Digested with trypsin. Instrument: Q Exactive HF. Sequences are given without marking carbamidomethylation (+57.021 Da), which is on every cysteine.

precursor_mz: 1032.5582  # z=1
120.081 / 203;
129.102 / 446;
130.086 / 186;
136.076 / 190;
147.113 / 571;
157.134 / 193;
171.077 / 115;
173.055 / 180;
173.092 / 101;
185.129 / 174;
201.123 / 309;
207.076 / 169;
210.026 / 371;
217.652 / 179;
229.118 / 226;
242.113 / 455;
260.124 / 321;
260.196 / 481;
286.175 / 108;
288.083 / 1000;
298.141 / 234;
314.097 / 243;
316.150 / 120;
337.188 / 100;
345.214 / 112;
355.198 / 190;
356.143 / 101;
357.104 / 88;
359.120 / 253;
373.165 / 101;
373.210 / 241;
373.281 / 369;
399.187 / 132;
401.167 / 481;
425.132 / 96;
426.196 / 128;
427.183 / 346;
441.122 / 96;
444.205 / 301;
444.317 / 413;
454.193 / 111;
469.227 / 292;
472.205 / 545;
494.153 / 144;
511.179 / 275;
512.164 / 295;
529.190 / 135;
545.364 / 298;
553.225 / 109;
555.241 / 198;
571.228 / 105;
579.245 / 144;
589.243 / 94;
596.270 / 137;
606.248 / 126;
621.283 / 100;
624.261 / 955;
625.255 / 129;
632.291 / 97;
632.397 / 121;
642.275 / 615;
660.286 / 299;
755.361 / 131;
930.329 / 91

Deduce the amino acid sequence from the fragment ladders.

A precursor at m/z 1032.5582 with charge 1+ means a neutral mass of 1031.551 Da.

Reading from the C-terminal end, the y series starts at water plus a proton (19.018):
y1 147.113: +128.095 = K
y2 260.196: +113.083 = L/I
y3 373.281: +113.085 = L/I
y4 444.317: +71.036 = A
y5 545.364: +101.047 = T
y6 632.397: +87.033 = S
From the end of the y ladder to the whole peptide (MH+): 400.16 = an unresolved gap

With a proton (1.007) as the starting point, the b ladder from the N-terminus reads:
b2 173.055: +172.048 = a gap, perhaps D + G
b3 288.083: +115.028 = D
b4 401.167: +113.084 = L/I
b6 589.243: +188.076 = a gap, perhaps G + M, or S + T
b7 660.286: +71.043 = A
From the end of the b ladder to the whole peptide (MH+, less water): 354.26 = an unresolved gap

Sequence with mass gaps: {172.048}DLSTALLK. L = Leu or Ile.

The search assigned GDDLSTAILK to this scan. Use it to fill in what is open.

GD weighs 172.048, for the gap of 172.048.
Calculated mass 1031.550 Da; observed 1031.551 Da.

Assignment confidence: very strong
Ion assignments: 129.102 y1-H2O | 147.113 y1 | 173.055 b2 | 242.113 internal-STA-H2O | 260.124 internal-STA | 260.196 y2 | 286.175 internal-TAI | 288.083 b3 | 298.141 internal-DLS-H2O | 316.150 internal-DLS | 373.210 internal-LSTA | 373.281 y3 | 401.167 b4 | 444.317 y4 | 545.364 y5 | 571.228 b6-H2O | 589.243 b6 | 632.291 a7 | 632.397 y6 | 642.275 b7-H2O | 660.286 b7 | 755.361 b8-H2O